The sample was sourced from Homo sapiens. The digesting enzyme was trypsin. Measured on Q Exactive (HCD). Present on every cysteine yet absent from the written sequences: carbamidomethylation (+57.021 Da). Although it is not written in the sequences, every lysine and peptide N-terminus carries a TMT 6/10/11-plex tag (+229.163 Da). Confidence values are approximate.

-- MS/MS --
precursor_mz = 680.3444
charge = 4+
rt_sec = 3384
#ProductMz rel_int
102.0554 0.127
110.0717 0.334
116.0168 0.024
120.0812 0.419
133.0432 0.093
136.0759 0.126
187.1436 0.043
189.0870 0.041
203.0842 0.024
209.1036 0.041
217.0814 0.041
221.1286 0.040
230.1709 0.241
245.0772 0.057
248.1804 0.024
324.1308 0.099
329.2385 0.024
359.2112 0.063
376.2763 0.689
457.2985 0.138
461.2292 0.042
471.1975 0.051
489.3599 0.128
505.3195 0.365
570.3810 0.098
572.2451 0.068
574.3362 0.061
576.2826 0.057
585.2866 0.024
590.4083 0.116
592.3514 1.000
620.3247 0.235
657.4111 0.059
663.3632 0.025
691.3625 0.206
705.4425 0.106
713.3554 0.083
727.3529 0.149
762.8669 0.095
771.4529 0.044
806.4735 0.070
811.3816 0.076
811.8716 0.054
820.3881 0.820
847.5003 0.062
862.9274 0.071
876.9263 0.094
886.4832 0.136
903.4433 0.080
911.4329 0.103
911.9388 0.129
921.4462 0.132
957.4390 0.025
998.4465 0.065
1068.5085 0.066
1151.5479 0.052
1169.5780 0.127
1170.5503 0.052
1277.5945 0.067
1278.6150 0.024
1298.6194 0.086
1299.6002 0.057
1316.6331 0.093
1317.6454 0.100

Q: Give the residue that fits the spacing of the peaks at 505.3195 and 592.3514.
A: The residue matching the gap of 87.0319 is serine (S), residue mass 87.0320.

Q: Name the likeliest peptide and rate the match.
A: EFNAETFTFHADICTLSEK - 99%

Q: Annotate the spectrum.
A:
mz,ion
102.06,imm(E)
110.07,imm(H)
120.08,imm(F)
133.04,imm(C(cam))
189.09,int SE-CO
209.10,int HA
217.08,int SE
230.17,intact tag
324.13,int HAD
359.21,b1
376.28,y1
471.20,int FHAD
505.32,y2
574.34,y3-H2O
592.35,y3
620.32,b3
663.36,a4
691.36,b4
705.44,y4
727.35,b10^2
762.87,b11^2
806.47,y5
811.38,b12-H2O^2
811.87,b12-NH3^2
820.39,b5
876.93,b13^2
903.44,b6-H2O
921.45,b6
998.45,b15-H2O^2
1068.51,b7
1151.55,b8-H2O
1169.58,b8
1298.62,b9-H2O
1299.60,b9-NH3
1316.63,b9
1317.65,b9 isotope

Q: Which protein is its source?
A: Albumin (ALB, P02768), residues 525 to 543.